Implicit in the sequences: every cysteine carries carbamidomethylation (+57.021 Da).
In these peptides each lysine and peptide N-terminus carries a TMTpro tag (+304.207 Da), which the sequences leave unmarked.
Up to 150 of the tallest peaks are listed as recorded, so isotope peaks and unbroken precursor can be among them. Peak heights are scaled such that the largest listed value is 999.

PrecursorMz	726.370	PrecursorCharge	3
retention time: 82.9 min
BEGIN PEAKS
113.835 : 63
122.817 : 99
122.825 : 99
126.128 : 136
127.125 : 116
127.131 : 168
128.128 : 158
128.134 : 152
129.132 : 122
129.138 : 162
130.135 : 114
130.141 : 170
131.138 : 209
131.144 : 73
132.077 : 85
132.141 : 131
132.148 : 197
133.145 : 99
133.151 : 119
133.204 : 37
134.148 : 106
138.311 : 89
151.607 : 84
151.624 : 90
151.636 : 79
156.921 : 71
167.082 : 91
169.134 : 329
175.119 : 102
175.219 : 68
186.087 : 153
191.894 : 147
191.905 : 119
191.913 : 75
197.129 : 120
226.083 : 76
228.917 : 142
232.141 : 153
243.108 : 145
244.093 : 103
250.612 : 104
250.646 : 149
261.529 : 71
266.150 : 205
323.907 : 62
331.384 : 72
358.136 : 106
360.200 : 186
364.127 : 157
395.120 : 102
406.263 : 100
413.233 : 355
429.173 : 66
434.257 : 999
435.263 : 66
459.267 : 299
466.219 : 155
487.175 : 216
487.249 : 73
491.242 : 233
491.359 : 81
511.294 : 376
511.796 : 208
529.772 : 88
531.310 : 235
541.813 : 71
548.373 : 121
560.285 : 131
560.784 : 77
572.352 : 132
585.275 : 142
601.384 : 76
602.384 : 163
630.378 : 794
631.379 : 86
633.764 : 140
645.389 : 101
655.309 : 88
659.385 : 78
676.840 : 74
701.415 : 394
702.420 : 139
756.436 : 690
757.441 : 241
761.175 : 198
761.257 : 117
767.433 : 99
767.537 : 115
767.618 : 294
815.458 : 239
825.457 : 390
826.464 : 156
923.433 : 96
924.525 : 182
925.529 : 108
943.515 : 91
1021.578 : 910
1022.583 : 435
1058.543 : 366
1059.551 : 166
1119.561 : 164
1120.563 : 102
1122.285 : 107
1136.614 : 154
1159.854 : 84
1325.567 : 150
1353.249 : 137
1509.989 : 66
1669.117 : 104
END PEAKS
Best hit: EPVANQDPVS(ph)PSLVQGR, probability 99%
Mods: phosphorylation on S10 | Explained intensity: 71% | Bond coverage: 15 of 16 | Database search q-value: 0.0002 | Species: Mus musculus | Observed mass: 2176.088 Da | Order not fixed by the main ion series: P8-V9
Labelled peaks:
reporter ion	126.128
reporter ion	127.125
reporter ion	127.131
reporter ion	128.128
reporter ion	128.134
reporter ion	129.132
reporter ion	129.138
reporter ion	130.135
reporter ion	130.141
reporter ion	131.138
reporter ion	131.144
reporter ion	132.141
reporter ion	132.148
reporter ion	133.145
reporter ion	133.151
reporter ion	134.148
PV-CO internal	169.134
y(1)	175.119
AN internal	186.087
PV internal	197.129
y(2)	232.141
NQ internal	243.108
QD internal	244.093
NQD internal	358.136
y(3)	360.200
PVS(ph) internal	364.127
a(1)	406.263
y(8)-H3PO4 2+	413.233
ANQD internal	429.173
b(1)	434.257
b(1) 13C	435.263
y(4)	459.267
y(10)-H3PO4 2+	511.294
y(10)-H3PO4 2+ 13C	511.796
b(2)	531.310
y(10) 2+	560.285
y(10) 2+ 13C	560.784
y(5)	572.352
a(3)	602.384
b(3)	630.378
b(3) 13C	631.379
y(6)	659.385
b(4)	701.415
b(4) 13C	702.420
y(7)	756.436
y(7) 13C	757.441
b(5)	815.458
y(8)-H3PO4	825.457
y(8)-H3PO4 13C	826.464
y(8)	923.433
y(9)-H3PO4	924.525
y(9)-H3PO4 13C	925.529
b(6)	943.515
y(10)-H3PO4	1021.578
y(10)-H3PO4 13C	1022.583
b(7)	1058.543
b(7) 13C	1059.551
y(10)	1119.561
y(10) 13C	1120.563
y(11)-H3PO4	1136.614

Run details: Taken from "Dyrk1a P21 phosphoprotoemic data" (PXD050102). Species sampled: Mus musculus. The sample: material: whole brain; time: postnatal day 21; extract: phosphopeptide immunoaffinity enrichment. The digesting enzyme was trypsin. Peptides were fragmented with HCD and the spectra were recorded on Orbitrap Fusion.